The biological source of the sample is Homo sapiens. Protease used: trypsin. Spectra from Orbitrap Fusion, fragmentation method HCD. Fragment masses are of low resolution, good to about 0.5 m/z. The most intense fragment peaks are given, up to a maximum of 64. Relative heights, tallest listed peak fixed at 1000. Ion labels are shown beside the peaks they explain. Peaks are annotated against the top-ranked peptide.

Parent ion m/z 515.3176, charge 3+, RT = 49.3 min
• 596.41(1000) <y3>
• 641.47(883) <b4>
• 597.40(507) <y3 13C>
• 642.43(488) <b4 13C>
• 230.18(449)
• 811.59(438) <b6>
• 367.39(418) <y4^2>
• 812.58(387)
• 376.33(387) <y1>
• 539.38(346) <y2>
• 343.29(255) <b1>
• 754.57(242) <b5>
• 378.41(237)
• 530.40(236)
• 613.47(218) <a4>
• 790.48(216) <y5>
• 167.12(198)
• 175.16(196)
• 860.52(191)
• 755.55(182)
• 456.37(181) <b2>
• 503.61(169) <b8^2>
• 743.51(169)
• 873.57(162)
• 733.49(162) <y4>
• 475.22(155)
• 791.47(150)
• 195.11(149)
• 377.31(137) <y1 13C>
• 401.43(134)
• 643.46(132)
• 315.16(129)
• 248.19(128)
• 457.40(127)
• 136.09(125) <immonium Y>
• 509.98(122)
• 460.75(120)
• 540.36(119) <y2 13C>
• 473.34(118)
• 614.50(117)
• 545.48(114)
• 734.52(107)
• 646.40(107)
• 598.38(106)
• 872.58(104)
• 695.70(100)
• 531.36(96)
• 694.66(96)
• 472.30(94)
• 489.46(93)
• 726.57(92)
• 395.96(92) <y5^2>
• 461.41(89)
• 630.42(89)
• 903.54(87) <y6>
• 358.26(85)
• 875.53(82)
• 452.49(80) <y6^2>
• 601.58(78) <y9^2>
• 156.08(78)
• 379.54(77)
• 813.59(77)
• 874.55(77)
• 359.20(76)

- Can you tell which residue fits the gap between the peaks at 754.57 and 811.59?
  A difference of 57.02 is observed; it matches glycine (G), residue mass 57.02.

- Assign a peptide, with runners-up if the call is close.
  * (+229.16)-ILGQIGHGYK(+229.16) 99%

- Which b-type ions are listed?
  b1, b2, b4, b5, b6 and b8.

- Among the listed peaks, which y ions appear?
  y1, y2, y3, y4, y5, y6 and y9.

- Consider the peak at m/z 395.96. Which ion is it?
  m/z 395.96 is due to y5^2, that is, the last 5 residues (GHGYK), charge 2+.

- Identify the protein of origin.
  Short/branched chain specific acyl-CoA dehydrogenase, mitochondrial (ACADSB, P45954), residues 275 to 284.